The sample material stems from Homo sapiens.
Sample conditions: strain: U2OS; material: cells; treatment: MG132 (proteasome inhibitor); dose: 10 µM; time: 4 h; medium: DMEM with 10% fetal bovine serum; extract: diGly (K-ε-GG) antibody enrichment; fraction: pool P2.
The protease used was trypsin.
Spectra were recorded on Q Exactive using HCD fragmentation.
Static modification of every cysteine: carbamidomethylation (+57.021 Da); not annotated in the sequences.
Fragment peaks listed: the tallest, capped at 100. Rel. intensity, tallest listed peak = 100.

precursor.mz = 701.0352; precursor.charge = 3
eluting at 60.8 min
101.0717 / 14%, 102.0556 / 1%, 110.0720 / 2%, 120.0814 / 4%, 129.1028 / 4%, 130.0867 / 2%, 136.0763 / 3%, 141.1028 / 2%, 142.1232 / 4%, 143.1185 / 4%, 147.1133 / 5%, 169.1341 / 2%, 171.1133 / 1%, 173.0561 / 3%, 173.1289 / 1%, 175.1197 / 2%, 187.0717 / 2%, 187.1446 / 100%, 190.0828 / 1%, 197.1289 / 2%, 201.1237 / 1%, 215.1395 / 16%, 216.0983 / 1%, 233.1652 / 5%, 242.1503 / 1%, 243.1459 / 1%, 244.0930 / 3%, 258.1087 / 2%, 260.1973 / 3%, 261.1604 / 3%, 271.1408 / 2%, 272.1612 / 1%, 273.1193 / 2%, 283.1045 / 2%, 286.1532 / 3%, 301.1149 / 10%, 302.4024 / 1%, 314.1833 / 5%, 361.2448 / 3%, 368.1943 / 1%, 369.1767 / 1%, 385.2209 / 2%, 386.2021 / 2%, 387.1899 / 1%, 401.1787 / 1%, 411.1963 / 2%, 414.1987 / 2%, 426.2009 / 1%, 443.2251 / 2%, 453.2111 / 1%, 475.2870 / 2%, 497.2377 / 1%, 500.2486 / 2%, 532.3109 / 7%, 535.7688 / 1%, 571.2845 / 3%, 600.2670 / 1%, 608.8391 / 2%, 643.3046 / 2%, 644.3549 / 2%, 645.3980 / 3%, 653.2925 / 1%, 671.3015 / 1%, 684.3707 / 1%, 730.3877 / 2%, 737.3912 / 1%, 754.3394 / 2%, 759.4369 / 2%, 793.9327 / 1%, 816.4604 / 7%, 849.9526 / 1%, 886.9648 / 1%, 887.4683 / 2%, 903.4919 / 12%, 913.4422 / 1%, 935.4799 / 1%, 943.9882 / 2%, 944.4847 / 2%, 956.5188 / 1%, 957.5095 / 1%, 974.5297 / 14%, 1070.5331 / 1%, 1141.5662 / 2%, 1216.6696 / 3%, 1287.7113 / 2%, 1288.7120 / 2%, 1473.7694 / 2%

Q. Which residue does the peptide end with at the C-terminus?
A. Lysine (K).

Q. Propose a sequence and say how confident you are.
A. TIGDQLGEAK[GG]ASGNLGNTLK
Probability correct: 99%

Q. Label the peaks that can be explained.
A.
- Imm-Q, 101.07
- Imm-E, 102.06
- y(1)-H2O, 129.10
- y(1)-NH3, 130.09
- int IG-CO, 143.12
- y(1), 147.11
- int IG, 171.11
- int GD, 173.06
- int GE, 187.07
- a(2), 187.14
- b(2)-H2O, 197.13
- b(2), 215.14
- int NT, 216.10
- int QL, 242.15
- int DQ, 244.09
- int GEA, 258.11
- y(2), 260.20
- b(3), 272.16
- int GNT, 273.12
- int GDQ, 301.11
- int AK[GG], 314.18
- y(3), 361.24
- b(4)-H2O, 369.18
- int AK[GG]A, 385.22
- int LGNT, 386.20
- b(4), 387.19
- int IGDQ, 414.20
- int EAK[GG], 443.23
- y(4), 475.29
- b(5)-H2O, 497.24
- int GEAK[GG], 500.25
- y(5), 532.31
- y(11)++, 608.84
- y(12)++, 644.35
- y(6), 645.40
- y(14)++, 737.39
- y(7), 759.44
- y(15)++, 793.93
- y(8), 816.46
- y(9), 903.49
- y(18)-NH3++, 935.48
- y(18)++, 943.99
- y(18)++ isotope, 944.48
- y(10)-H2O, 956.52
- y(10)-NH3, 957.51
- y(10), 974.53
- y(11), 1216.67
- y(12), 1287.71
- y(12) isotope, 1288.71
- y(14), 1473.77

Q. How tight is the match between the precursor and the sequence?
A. The m/z should be 701.0343 in theory, so the error is +1.3 ppm.

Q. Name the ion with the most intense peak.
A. The peak at m/z 187.1446 comes from a(2), that is, the first 2 residues (TI), charge 1+, minus CO.

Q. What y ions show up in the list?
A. y1, y2, y3, y4, y5, y6, y7, y8, y9, y10, y11, y12, y14, y15 and y18.